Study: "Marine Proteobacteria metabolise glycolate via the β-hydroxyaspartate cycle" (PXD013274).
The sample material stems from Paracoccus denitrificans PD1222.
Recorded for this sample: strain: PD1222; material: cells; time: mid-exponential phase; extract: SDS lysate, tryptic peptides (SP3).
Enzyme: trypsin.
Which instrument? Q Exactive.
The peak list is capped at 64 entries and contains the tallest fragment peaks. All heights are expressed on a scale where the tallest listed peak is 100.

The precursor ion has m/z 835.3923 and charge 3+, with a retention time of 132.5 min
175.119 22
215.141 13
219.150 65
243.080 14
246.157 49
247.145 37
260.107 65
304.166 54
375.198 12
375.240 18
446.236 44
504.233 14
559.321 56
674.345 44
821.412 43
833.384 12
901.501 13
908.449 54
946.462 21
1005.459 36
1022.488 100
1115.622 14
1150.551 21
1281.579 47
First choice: VFGVSMETLMQMQNSFDIAEAR - 0.99
Monoisotopic mass: 2503.1546 Da
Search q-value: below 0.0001
Protein match: Plasmid maintenance system antidote protein, XRE family (Pden_1963, A1B3G1)
What each peak is: y1+ at 175.119; y2+ at 246.157; y3+ at 375.198; y4+ at 446.236; y5+ at 559.321; y6+ at 674.345; y7+ at 821.412; y8+ at 908.449; y9+ at 1022.488; y10+ at 1150.551; b2+ at 247.145; b3+ at 304.166; y9-NH3+ at 1005.459; b8-H2O+ at 833.384; a2+ at 219.150; TL internal at 215.141; MQ internal at 260.107; LMQM internal at 504.233